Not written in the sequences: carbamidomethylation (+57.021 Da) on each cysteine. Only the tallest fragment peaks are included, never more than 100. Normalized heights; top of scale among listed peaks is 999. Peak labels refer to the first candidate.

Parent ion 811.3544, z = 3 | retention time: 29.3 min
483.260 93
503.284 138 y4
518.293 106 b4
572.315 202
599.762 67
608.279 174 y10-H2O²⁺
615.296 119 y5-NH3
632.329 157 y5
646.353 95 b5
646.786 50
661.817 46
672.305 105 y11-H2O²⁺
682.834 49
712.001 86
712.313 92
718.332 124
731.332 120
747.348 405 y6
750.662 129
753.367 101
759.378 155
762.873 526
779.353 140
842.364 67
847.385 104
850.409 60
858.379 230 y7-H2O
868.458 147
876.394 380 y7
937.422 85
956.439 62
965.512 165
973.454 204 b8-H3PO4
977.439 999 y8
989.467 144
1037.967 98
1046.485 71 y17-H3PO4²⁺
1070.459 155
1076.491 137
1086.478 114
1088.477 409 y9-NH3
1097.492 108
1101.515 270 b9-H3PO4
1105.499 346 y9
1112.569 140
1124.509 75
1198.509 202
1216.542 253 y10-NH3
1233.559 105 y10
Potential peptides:
1. IEKFQS(+79.97)EEQQQTEDELQDK, very high
Modifications: phosphorylation on S6; Elemental formula: C98H155N26O44P; Precursor error: -0.6 ppm; Explained intensity: 54%; Bond coverage: 9 of 18; Species: Bos taurus; Observed mass: 2431.041 Da

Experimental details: This sample is of Homo sapiens origin. Conditions of this sample: strain: P31/FUJ; material: acute myeloid leukaemia cell line cells; health: acute myeloid leukaemia; treatment: cytarabine; dose: 2 µM; time: 2 h; extract: phosphopeptide enrichment (TiO2). The proteins underwent trypsin digestion. Analysis was carried out on Q Exactive.